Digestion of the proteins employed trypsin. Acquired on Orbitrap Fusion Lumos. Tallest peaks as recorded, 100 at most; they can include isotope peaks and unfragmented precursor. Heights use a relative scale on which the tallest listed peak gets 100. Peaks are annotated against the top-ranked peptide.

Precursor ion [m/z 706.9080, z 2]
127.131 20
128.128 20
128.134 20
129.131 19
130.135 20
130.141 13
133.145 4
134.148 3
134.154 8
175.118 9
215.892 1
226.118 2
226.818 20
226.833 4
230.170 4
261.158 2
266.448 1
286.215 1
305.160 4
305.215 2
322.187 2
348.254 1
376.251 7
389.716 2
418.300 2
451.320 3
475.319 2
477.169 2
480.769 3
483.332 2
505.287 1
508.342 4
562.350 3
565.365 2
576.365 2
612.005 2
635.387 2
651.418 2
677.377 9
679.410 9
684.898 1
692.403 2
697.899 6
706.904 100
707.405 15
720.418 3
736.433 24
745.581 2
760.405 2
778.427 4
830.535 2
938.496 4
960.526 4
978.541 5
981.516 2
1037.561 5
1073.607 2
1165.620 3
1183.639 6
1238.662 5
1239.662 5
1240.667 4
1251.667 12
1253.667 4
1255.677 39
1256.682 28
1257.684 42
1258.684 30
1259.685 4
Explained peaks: 175.118 [y_1+ +R]; 322.187 [y_2+ +F]; 635.387 [y_5+ +LSL]; 736.433 [y_6+ +T]; 938.496 [y_8+ +SD]; 1037.561 [y_9+ +V]; 376.251 [b_1+ +[+304.2071]-A]; 475.319 [b_2+ +V]; 562.350 [b_3+ +S]; 677.377 [b_4+ +D]; 778.427 [b_5+ +T]; 978.541 [b_7+ +LS]; 305.160 [y_2-NH3+]; 960.526 [b_7-H2O+]; 1073.607 [b_8-H2O+]; 348.254 [a_1+]; 697.899 [prec-H2O++]; 706.904 [prec++]; 305.215 [intact tag]; 127.131 [tag reporter]; 128.128 [tag reporter]; 128.134 [tag reporter]; 129.131 [tag reporter]; 130.135 [tag reporter]; 130.141 [tag reporter]; 133.145 [tag reporter]; 134.148 [tag reporter]; 134.154 [tag reporter]; 707.405 [prec++ isotope]
Match: [+304.2071]-AVSDTLSLFR
Estimated confidence: very strong
Elemental formula: C57[13C]7H106N14[15N]2O19; Theoretical neutral mass: 1411.7996 Da; Mass error: +1.3 ppm; Share of listed intensity explained: 56%; Order taken from the database: L6-S7